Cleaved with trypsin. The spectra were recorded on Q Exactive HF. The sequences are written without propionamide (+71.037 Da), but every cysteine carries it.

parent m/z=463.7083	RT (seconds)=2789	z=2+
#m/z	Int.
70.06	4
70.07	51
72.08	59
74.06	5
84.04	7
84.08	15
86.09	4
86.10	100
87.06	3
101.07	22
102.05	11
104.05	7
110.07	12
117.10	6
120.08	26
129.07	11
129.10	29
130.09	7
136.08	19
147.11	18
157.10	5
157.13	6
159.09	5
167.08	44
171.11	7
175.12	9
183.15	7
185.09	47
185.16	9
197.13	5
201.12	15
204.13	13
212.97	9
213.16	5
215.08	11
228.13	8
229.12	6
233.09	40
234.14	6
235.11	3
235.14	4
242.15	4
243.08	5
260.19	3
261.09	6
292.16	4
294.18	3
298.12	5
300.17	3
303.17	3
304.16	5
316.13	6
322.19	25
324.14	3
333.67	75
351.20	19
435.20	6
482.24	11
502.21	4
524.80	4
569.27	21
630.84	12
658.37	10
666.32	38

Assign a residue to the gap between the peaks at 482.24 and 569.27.
The distance between the peaks is 87.03, which fits the residue mass of serine (S), 87.03.

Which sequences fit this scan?
EMPSMFGK (secure)

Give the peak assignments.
{"333.67": "y(6)++", "70.07": "immonium P", "233.09": "a(2)+", "666.32": "y(6)+", "129.10": "y(1)-H2O+", "120.08": "immonium F", "569.27": "y(5)+", "351.20": "y(3)+", "147.11": "y(1)+", "84.08": "immonium K-NH3", "204.13": "y(2)+", "102.05": "a(1)+", "482.24": "y(4)+", "130.09": "y(1)-NH3+", "84.04": "immonium E-H2O", "104.05": "immonium M", "261.09": "b(2)+", "316.13": "internal MPS", "243.08": "b(2)-H2O+", "298.12": "internal MPS-H2O"}